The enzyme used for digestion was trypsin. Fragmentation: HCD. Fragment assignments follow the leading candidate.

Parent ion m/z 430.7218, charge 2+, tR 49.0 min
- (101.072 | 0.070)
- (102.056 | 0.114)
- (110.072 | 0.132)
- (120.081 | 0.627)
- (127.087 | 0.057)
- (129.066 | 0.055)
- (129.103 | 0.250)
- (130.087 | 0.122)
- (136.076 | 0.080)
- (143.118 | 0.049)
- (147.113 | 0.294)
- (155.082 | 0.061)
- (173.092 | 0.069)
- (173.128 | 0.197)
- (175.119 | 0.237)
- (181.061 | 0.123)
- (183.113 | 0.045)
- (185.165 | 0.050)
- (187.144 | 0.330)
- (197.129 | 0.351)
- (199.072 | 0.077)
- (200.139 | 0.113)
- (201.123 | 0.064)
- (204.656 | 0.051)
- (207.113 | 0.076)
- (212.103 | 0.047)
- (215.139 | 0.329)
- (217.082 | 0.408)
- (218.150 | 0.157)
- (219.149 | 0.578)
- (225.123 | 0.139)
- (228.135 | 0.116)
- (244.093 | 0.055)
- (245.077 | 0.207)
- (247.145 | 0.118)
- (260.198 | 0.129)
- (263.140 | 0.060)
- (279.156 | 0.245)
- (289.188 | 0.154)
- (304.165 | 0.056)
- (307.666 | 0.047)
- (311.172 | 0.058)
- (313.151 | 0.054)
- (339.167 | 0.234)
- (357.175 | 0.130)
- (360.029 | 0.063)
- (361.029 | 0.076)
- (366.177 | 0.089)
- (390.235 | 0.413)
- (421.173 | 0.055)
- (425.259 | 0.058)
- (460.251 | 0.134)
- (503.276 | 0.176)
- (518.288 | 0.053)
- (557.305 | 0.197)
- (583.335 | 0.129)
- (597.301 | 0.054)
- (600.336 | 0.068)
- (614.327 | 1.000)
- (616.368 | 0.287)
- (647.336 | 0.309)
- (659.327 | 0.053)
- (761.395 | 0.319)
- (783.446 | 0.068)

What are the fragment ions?
147.113 = y1 | 260.198 = y2 | 616.368 = y5 | 245.077 = b2 | 129.103 = y1-H2O | 130.087 = y1-NH3 | 217.082 = a2 | 102.056 = immonium E

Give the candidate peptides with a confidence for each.
1) DEINELK 0.90
Likely also present: VFGPGVER (2+, m/z 430.74): 175.119 = y1 | 247.145 = b2 | 304.165 = b3 | 460.251 = y4 | 557.305 = b6 | 614.327 = y6 | 761.395 = y7